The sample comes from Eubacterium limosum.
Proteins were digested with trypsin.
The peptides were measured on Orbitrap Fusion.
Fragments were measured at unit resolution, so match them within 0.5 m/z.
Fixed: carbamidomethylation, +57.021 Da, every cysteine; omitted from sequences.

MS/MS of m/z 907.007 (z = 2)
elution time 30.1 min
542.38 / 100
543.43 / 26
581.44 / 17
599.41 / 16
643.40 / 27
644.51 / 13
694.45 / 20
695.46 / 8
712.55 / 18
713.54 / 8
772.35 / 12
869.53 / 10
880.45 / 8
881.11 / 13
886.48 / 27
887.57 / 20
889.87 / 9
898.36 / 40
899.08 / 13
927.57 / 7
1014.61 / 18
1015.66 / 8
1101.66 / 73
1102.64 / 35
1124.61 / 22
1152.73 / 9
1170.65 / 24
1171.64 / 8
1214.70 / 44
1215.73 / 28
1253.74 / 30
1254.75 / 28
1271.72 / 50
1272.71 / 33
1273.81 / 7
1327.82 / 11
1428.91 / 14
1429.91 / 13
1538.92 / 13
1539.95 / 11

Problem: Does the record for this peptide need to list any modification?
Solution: No, there is none to report.

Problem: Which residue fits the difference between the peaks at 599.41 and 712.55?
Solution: Here the gap is 113.14, a match for leucine or isoleucine (L/I) with its residue mass of 113.08.

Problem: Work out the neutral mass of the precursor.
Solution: Mass (neutral) 1811.999 Da, computed as (m/z − 1.00728) × 2.

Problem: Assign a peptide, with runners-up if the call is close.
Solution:
#1 ITGITILSQNETPGLGAK (99%)

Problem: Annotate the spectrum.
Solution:
| m/z | ion |
|---|---|
| 542.38 | y6 |
| 543.43 | y6 iso1 |
| 581.44 | b6-H2O |
| 599.41 | b6 |
| 643.40 | y7 |
| 644.51 | y7 iso1 |
| 694.45 | b7-H2O |
| 712.55 | b7 |
| 713.54 | b7 iso1 |
| 772.35 | y8 |
| 869.53 | y9-NH3 |
| 886.48 | y9 |
| 898.36 | prec-H2O 2+ |
| 927.57 | b9 |
| 1014.61 | y10 |
| 1015.66 | y10 iso1 |
| 1101.66 | y11 |
| 1102.64 | y11 iso1 |
| 1152.73 | b11-H2O |
| 1170.65 | b11 |
| 1171.64 | b11 iso1 |
| 1214.70 | y12 |
| 1215.73 | y12 iso1 |
| 1253.74 | b12-H2O |
| 1271.72 | b12 |
| 1272.71 | b12 iso1 |
| 1327.82 | y13 |
| 1428.91 | y14 |
| 1429.91 | y14 iso1 |
| 1538.92 | b15 |
| 1539.95 | b15 iso1 |

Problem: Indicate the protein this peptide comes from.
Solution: Ion-translocating oxidoreductase complex subunit G (rnfG, A0ABT5UPW6), residues 126 to 143.

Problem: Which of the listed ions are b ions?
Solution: b6, b7, b9, b11, b12 and b15.